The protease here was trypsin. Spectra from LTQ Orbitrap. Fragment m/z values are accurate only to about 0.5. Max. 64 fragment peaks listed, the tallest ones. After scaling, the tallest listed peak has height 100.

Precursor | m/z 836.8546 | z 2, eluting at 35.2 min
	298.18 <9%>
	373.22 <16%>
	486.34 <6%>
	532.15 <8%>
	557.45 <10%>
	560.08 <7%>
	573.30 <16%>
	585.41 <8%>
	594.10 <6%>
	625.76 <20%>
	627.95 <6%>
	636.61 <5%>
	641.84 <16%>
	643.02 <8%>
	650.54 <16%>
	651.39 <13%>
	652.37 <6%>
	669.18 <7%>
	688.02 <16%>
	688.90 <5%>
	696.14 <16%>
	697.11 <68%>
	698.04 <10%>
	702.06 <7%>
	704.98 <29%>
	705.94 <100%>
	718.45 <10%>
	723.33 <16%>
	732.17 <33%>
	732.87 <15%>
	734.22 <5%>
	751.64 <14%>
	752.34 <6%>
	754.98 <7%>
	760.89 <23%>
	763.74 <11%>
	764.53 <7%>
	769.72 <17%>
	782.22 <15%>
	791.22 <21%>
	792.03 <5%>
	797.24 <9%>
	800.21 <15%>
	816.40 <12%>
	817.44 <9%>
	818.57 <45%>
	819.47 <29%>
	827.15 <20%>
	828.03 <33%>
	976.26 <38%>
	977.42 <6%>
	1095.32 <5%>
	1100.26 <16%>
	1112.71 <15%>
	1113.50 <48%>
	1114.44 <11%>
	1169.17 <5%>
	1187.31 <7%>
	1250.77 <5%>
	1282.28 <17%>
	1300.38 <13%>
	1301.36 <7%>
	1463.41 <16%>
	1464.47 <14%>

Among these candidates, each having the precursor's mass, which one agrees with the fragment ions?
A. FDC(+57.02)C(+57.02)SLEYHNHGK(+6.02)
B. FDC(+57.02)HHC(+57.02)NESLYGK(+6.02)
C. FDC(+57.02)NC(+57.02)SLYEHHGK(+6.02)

B, FDC(+57.02)HHC(+57.02)NESLYGK(+6.02).

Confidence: almost certain, 99%
Fragment ions: 373.22 y_3+ +YGK(+6.02) | 486.34 y_4+ +L | 573.30 y_5+ +S | 816.40 y_7+ +NE | 976.26 y_8+ +C(+57.02) | 1113.50 y_9+ +H | 557.45 y_9++ | 625.76 y_10++ +H | 705.94 y_11++ +C(+57.02) | 560.08 b_4+ | 697.11 b_5+ +H | 1100.26 b_8+ +C(+57.02)NE | 1187.31 b_9+ +S | 594.10 b_9++ | 1300.38 b_10+ +L | 1463.41 b_11+ +Y | 732.17 b_11++ | 760.89 b_12++ +G | 1095.32 y_9-H2O+ | 1169.17 b_9-H2O+ | 1282.28 b_10-H2O+ | 532.15 a_4+ | 669.18 a_5+ | 828.03 parent-H2O++ | 698.04 b_5+ M+1 | 977.42 y_8+ M+1 | 1114.44 y_9+ M+1 | 1301.36 b_10+ M+1 | 1464.47 b_11+ M+1